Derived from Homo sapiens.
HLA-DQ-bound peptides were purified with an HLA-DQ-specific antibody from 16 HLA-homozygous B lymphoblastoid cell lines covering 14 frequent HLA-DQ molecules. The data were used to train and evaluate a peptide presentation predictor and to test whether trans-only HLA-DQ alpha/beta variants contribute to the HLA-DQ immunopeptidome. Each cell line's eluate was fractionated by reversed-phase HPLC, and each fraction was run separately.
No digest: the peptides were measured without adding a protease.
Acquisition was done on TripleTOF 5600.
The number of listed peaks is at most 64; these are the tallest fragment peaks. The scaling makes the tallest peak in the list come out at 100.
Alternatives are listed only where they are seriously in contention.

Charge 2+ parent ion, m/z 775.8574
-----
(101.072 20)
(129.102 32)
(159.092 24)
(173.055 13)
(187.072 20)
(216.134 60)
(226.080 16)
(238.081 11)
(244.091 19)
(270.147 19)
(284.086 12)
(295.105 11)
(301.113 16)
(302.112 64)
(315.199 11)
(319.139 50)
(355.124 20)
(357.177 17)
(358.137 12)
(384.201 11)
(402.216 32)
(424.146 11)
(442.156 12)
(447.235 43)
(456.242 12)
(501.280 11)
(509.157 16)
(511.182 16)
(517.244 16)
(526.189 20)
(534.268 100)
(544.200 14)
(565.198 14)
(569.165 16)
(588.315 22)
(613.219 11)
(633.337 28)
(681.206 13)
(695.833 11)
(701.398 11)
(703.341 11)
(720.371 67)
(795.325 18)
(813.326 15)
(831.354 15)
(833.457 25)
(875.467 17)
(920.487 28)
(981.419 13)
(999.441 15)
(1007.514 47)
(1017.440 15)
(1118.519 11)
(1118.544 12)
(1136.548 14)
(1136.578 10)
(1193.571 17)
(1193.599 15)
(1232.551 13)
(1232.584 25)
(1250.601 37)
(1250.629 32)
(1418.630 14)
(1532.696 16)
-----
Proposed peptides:
  GDQGGESSLSVSKWN 0.99
Chemical formula: C64H99N19O26
Precursor error: -0.4 ppm
Intensity explained: 69%
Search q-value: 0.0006
Peak identities:
-----
(101.072 20) [imm Q]
(129.102 32) [?]
(159.092 24) [imm W]
(173.055 13) [b2]
(187.072 20) [int. GE]
(216.134 60) [int. SK]
(226.080 16) [?]
(238.081 11) [?]
(244.091 19) [int. DQ]
(270.147 19) [?]
(284.086 12) [b3-NH3]
(295.105 11) [?]
(301.113 16) [b3]
(302.112 64) [y2-NH3]
(315.199 11) [?]
(319.139 50) [y2]
(355.124 20) [?]
(357.177 17) [?]
(358.137 12) [b4]
(384.201 11) [int. SKW-H2O]
(402.216 32) [int. SKW]
(424.146 11) [?]
(442.156 12) [?]
(447.235 43) [y3]
(456.242 12) [?]
(501.280 11) [int. VSKW]
(509.157 16) [?]
(511.182 16) [?]
(517.244 16) [y4-NH3]
(526.189 20) [b6-H2O]
(534.268 100) [y4]
(544.200 14) [b6]
(565.198 14) [?]
(569.165 16) [?]
(588.315 22) [?]
(613.219 11) [b7-H2O]
(633.337 28) [y5]
(681.206 13) [?]
(695.833 11) [?]
(701.398 11) [?]
(703.341 11) [y6-NH3]
(720.371 67) [y6]
(795.325 18) [?]
(813.326 15) [b9-H2O]
(831.354 15) [b9]
(833.457 25) [y7]
(875.467 17) [?]
(920.487 28) [y8]
(981.419 13) [?]
(999.441 15) [b11-H2O]
(1007.514 47) [y9]
(1017.440 15) [b11]
(1118.519 11) [?]
(1118.544 12) [y10-H2O]
(1136.548 14) [y10]
(1136.578 10) [?]
(1193.571 17) [y11]
(1193.599 15) [?]
(1232.551 13) [?]
(1232.584 25) [b13]
(1250.601 37) [y12]
(1250.629 32) [?]
(1418.630 14) [b14]
(1532.696 16) [?]
-----